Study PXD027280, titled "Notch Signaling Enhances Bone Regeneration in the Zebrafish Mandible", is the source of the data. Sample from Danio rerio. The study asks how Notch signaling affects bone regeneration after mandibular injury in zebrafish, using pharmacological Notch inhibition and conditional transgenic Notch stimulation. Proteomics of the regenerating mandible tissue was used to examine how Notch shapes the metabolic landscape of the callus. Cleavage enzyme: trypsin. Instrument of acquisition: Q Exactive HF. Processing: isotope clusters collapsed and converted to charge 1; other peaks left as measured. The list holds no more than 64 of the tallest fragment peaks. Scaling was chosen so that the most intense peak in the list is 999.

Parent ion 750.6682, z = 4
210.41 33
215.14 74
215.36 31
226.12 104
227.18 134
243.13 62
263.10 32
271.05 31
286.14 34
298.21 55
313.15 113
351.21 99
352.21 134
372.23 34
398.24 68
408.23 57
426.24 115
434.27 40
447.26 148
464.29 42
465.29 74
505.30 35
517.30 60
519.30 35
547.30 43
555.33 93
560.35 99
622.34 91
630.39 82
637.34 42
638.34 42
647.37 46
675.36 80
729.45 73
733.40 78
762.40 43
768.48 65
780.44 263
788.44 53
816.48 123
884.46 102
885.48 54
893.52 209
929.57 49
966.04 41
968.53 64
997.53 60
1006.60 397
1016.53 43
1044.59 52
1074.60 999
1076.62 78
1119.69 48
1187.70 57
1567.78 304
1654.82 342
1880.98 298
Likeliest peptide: RLEGVPQILILLSGGRSFDSVDAAASSLK
Certainty: high
Modified residues: none | Monoisotopic mass: 2998.6451 Da | Precursor error: -0.5 ppm | Explained intensity: 47% | Bonds covered: 11 of 28 | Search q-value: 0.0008 | Source protein: Uncharacterized protein col6a3 isoform X1 (col6a3, A0AC58GGD6) | Residues whose order the peaks leave open: R1-V5, P6-Q7, G14-V21, A25-K29
Annotation: [(215.14, "internal LE-CO"), (226.12, "internal PQ"), (227.18, "internal IL"), (243.13, "internal LE"), (263.10, "internal FD"), (447.26, "b8(2+)"), (505.30, "y5"), (555.33, "b5"), (560.35, "b10(2+)"), (647.37, "y7"), (762.40, "y8"), (780.44, "b7"), (884.46, "y18(2+)"), (893.52, "b8"), (997.53, "y20(2+)"), (1006.60, "b9"), (1119.69, "b10"), (1567.78, "y16"), (1654.82, "y17"), (1880.98, "y19")]